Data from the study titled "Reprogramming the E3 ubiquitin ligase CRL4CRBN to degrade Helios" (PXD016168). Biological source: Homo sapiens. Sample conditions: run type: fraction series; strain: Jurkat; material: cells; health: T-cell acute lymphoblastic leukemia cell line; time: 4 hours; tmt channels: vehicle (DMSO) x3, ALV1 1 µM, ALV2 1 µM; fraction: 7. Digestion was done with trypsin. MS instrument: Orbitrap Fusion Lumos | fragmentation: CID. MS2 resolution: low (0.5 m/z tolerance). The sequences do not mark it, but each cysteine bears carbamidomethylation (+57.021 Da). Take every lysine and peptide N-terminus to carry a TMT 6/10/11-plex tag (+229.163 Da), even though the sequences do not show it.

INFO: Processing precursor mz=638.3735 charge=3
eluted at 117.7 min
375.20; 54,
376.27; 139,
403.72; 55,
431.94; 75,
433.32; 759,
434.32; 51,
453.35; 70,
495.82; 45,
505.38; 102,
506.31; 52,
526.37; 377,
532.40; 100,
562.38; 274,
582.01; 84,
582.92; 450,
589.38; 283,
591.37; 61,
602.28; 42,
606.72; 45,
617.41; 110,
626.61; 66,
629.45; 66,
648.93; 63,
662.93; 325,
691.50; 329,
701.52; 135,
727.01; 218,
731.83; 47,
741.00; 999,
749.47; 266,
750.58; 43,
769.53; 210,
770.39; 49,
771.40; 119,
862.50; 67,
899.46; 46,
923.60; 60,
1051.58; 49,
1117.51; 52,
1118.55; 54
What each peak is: 376.27: y1 +K, 433.32: y2 +G, 532.40: y3 +V, 589.38: y4 +G, 749.47: y5 +C, 375.20: y5^2, 862.50: y6 +L, 431.94: y6^2, 495.82: y7^2 +Q, 617.41: y10^2 +GSV, 923.60: b7, 1051.58: b8 +Q, 526.37: b8^2, 582.92: b9^2 +L, 662.93: b10^2 +C, 691.50: b11^2 +G, 741.00: b12^2 +V, 769.53: b13^2 +G, 453.35: b7-H2O^2, 434.32: y2 iso1, 750.58: y5 iso1
Candidate: HLSLGSVQLCGVGK
Confidence: 99%
PTMs: only the fixed ones
Calculated monoisotopic mass: 1912.0970 Da
Precursor mass error: +0.9 ppm
Bond coverage: 8 of 13
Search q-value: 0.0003
Species: Homo sapiens
Measured neutral mass: 1912.099 Da
Order not shown by the fragments: H1-L4, G5-V7